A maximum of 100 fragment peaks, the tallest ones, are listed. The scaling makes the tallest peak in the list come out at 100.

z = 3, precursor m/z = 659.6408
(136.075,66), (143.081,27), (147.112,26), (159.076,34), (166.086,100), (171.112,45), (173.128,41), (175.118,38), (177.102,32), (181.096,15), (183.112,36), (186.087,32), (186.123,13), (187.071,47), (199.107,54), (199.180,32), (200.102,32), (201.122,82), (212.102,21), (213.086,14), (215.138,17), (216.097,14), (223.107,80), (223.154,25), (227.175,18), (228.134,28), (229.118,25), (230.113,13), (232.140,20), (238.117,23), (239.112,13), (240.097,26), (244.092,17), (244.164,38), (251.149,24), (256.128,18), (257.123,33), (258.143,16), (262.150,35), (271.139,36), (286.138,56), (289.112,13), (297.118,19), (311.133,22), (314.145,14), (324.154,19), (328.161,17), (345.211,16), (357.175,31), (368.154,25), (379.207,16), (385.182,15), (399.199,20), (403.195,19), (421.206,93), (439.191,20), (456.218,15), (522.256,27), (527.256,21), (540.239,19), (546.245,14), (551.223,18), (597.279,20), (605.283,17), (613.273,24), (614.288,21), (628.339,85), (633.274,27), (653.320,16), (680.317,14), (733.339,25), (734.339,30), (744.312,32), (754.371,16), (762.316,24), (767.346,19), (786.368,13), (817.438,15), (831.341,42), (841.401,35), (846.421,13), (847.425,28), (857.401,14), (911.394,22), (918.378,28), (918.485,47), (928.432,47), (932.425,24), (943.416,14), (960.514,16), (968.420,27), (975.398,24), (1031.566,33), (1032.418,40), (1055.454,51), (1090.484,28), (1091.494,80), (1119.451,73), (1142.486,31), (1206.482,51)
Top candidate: AAQQGASSGGQGQQAQTPTGF
Confidence: 99%
Calculated monoisotopic mass: 1975.8984 Da
Cleavages seen: 12 of 20
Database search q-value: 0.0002
Protein: Casein kinase I isoform alpha (CSNK1A1, A0A671VMJ9)
Observed mass: 1975.901 Da
Annotation: 166.086 y1, 421.206 y4, 223.107 y2, 271.139 b3, 143.081 b2, 522.256 y5, 614.288 b7, 527.256 b6, 399.199 b4, 439.191 b5-NH3, 324.154 y3, 403.195 y4-H2O, 456.218 b5, 943.416 b11

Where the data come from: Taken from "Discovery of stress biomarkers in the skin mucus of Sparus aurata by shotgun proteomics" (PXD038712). This one is from Sparus aurata. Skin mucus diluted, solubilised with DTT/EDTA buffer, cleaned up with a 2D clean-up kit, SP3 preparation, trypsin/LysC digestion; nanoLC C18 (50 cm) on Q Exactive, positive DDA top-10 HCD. The enzyme used for digestion was trypsin. Measured on Q Exactive.